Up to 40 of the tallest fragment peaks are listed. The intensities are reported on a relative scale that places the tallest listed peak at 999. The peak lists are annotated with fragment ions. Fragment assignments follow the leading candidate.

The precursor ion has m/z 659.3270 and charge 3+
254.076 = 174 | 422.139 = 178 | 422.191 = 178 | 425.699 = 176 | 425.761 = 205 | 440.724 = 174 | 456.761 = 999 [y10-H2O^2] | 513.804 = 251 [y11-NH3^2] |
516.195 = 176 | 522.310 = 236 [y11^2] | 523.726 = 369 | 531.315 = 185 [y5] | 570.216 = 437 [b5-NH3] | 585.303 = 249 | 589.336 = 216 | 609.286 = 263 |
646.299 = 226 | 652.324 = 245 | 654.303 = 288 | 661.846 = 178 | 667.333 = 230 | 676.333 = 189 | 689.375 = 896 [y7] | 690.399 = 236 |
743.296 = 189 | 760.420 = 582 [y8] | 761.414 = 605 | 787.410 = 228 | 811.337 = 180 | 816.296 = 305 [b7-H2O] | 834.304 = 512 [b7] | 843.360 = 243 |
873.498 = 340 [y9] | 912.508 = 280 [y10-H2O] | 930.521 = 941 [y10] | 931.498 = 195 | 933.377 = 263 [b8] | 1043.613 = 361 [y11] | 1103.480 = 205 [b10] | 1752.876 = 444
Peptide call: QTNNESC(+57.02)VLGLATGSSPIK [probable, 90%]
Formula: C81H138N24O31S
Calculated monoisotopic mass: 1974.9681 Da
Error: -4.5 ppm
Share of listed intensity explained: 53%
Cleavages seen: 7 of 18
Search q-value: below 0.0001
Protein match: Glucosamine-6-phosphate deaminase (nagB, A0A1M5J3R6)
Order taken from the database: Q1-C7, T13-G14, S15-K19

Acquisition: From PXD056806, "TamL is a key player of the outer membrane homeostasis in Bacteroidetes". Organism(s): Flavobacterium johnsoniae. Sample conditions: medium: CYE medium. Proteins were digested with trypsin. Instrument = timsTOF Pro.